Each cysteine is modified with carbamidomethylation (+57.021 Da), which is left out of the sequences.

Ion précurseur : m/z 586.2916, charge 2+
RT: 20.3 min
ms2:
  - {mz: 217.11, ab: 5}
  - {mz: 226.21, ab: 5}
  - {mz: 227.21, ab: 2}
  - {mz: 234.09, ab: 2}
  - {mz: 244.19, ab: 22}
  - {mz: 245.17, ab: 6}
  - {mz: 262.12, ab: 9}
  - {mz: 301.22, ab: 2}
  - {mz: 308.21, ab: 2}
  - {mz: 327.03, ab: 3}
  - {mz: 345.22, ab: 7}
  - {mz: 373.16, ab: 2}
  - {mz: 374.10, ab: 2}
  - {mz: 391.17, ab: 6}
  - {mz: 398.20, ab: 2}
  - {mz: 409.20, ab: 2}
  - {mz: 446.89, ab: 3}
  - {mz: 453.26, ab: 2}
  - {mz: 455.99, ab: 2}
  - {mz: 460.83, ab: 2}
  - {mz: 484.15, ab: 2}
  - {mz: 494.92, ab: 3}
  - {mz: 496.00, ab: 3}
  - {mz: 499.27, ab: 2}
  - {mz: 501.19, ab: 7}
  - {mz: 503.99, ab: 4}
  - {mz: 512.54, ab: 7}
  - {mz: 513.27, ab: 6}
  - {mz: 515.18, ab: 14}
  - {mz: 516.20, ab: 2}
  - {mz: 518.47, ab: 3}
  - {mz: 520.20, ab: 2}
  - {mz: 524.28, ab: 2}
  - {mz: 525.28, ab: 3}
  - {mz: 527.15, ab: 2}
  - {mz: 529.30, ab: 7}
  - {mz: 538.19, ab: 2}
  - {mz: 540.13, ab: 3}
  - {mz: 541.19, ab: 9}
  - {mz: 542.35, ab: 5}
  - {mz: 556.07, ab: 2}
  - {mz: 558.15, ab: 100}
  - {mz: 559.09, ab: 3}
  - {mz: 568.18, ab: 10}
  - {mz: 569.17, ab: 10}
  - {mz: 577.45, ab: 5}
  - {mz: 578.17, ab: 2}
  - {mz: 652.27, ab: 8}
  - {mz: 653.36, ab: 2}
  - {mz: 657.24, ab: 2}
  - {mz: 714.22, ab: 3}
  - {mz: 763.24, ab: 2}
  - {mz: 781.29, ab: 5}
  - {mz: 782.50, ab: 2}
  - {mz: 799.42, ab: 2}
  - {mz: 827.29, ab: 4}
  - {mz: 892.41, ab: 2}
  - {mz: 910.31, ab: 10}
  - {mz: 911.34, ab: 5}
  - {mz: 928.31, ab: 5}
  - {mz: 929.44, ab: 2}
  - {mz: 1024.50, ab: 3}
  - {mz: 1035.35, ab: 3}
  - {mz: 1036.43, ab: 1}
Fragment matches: 226.21 y2-H2O, 244.19 y2, 262.12 b2, 345.22 y3, 515.18 y5, 516.20 y5 isotope, 652.27 y6, 653.36 y6 isotope, 657.24 b5, 714.22 b6, 763.24 y7-H2O, 781.29 y7, 827.29 b7, 910.31 y8 or b8-H2O, 928.31 b8, 929.44 b8 isotope, 1024.50 y9
Likeliest peptide: FNEEHGITPK (confident, 99%)
Modifications: none
Formula: C52H78N14O17
Monoisotopic mass: 1170.5669 Da
Mass error: +1.5 ppm
Explained intensity: 29%
Backbone bonds with an ion: 8 of 9
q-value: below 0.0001
Taxon: Bacillus subtilis
Precursor neutral mass: 1170.569 Da
Order not fixed by the main ion series: P9-K10

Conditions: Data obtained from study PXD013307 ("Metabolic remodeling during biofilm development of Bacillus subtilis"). Material from Bacillus subtilis subsp. subtilis NCIB 3610 = ATCC 6051 = DSM 10 was analysed. Experimental condition: strain: NCIB 3610; material: pellicle biofilm cells; time: 32 h. Enzymatic digestion was performed using trypsin. Frag. method: HCD. Fragment m/z values are accurate only to about 0.5.